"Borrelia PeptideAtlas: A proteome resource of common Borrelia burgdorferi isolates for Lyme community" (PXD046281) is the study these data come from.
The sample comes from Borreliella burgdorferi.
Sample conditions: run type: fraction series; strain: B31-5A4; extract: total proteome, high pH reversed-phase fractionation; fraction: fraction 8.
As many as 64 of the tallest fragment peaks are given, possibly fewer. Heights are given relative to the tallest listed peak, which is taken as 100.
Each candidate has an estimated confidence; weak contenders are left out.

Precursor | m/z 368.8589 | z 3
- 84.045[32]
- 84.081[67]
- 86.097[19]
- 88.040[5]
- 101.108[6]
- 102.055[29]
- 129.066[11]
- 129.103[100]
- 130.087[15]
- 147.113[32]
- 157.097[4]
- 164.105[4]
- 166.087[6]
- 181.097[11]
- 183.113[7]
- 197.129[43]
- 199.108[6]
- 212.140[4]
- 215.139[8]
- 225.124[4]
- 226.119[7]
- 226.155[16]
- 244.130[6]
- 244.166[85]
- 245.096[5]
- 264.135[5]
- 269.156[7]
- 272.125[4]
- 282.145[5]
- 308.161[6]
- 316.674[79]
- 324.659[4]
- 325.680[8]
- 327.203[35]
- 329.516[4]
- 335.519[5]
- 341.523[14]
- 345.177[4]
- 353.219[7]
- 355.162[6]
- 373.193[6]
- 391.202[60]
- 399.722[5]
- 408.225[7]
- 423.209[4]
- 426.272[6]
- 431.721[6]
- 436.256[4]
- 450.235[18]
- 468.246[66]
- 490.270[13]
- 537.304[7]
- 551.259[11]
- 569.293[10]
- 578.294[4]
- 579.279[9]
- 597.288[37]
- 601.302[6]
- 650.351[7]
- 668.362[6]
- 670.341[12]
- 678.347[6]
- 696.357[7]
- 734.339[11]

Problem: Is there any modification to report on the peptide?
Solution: Yes, this peptide has oxidation on M7.

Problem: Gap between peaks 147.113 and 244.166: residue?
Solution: The gap amounts to 97.053; the matching residue is proline (P) at residue mass 97.053.

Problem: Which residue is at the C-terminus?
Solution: K = lysine.

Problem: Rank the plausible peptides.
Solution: EIKDEVM[Oxidation]PK, 99%

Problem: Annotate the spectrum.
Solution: y1 = 147.113, y2 = 244.166, y3 = 391.202, y4 = 490.270, y6 = 734.339, y7^2+ = 431.721, y1-H2O = 129.103, y1-NH3 = 130.087, y2-H2O = 226.155, y3-CH4SO = 327.203, y3-H2O = 373.193, y4-CH4SO = 426.272, y5-H2O = 601.302, y6-CH4SO = 670.341, y7-CH4SO^2+ = 399.722, y7-NH3^2+ = 423.209, b2-H2O = 225.124, b3-H2O = 353.219, b4-H2O = 468.246, b5-H2O = 597.288, b6-H2O = 696.357, a1 = 102.055, a2 = 215.139, imm E-H2O = 84.045, imm K-NH3 = 84.081, imm L/I = 86.097, imm D = 88.040, imm K = 101.108

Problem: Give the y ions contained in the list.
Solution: y1, y2, y3, y4, y6 and y7.

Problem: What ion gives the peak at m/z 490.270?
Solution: The signal at m/z 490.270 is annotated y4: the last 4 residues (VMPK), charge 1+.

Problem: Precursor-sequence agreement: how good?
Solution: Computed m/z 368.8584, giving +1.5 ppm error.